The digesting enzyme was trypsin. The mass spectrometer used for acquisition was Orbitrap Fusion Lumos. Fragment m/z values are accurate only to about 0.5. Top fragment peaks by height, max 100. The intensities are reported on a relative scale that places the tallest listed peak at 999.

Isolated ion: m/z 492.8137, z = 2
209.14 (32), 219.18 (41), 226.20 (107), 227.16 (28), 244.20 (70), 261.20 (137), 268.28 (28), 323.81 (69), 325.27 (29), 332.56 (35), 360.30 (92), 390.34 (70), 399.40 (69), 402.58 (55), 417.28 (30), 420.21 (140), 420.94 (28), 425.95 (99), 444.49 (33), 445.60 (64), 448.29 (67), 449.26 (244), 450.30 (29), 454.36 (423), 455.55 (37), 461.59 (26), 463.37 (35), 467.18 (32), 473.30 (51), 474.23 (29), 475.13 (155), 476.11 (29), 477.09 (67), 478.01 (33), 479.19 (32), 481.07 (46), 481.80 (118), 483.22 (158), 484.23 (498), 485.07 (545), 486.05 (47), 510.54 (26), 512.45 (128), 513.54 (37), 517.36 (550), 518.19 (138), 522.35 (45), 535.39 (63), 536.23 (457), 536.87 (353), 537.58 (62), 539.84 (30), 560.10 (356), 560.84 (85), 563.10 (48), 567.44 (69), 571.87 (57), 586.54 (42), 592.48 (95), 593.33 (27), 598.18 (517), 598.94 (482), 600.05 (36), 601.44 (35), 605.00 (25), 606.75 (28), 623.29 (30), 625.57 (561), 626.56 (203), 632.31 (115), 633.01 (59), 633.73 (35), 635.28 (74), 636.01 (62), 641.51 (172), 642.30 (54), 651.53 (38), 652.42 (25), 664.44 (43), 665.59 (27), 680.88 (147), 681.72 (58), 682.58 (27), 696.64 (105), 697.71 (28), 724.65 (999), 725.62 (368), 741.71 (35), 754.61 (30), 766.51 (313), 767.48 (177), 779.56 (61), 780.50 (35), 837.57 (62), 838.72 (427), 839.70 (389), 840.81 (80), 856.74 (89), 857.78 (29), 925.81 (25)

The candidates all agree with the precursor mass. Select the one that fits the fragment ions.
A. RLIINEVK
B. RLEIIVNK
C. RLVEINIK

Answer B: RLEIIVNK. Tally of matched b and y ions: 2 for A, 10 for B and 4 for C.

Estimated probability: 95%
Fragment annotation:
b6 724.65
b5 625.57
parent-H2O++ 484.23
b7 838.72
b6 isotope 725.62
b5 isotope 626.56
y2 261.20
b4 512.45
a6 696.64
y3 360.30
b3 399.40
y5 586.54
b4 isotope 513.54